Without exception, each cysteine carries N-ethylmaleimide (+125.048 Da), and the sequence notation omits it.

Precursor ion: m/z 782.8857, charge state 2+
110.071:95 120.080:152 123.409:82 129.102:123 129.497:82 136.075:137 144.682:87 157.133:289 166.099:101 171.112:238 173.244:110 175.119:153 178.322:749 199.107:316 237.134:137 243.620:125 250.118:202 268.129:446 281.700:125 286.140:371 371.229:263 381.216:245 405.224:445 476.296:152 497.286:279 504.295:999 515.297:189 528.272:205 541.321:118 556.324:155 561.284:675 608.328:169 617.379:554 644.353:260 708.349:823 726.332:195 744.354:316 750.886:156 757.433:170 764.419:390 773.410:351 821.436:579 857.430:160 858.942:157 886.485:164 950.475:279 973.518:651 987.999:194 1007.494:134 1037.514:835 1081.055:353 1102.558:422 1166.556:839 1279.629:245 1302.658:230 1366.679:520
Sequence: PTSIESEIFPAM(ox)AR
Posterior probability: 95%
Chemical formula: C68H109N17O23S; Mass error: -2.2 ppm; Bonds covered: 9 of 13; Neutral mass: 1563.757 Da
Peak labels: 175.119 (y1), 561.284 (y5), 708.349 (y6), 821.436 (y7), 950.475 (y8), 1037.514 (y9), 1166.556 (y10), 1279.629 (y11), 1366.679 (y12), 199.107 (b2), 286.140 (b3), 528.272 (b5), 744.354 (b7), 857.430 (b8), 497.286 (y5-CH4SO), 644.353 (y6-CH4SO), 757.433 (y7-CH4SO), 886.485 (y8-CH4SO), 973.518 (y9-CH4SO), 1102.558 (y10-CH4SO), 268.129 (b3-H2O), 381.216 (b4-H2O), 726.332 (b7-H2O), 171.112 (a2), 750.886 (precursor-CH4SO++), 120.080 (immonium F)

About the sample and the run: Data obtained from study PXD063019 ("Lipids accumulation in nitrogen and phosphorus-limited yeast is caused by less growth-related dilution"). Species in the dataset: Yarrowia lipolytica and Rhodotorula toruloides. The sample: strain: IFO0880; material: cells; method: label-free data-dependent acquisition, Orbitrap Fusion Lumos. Enzymatic digestion was performed using trypsin. These are HCD spectra.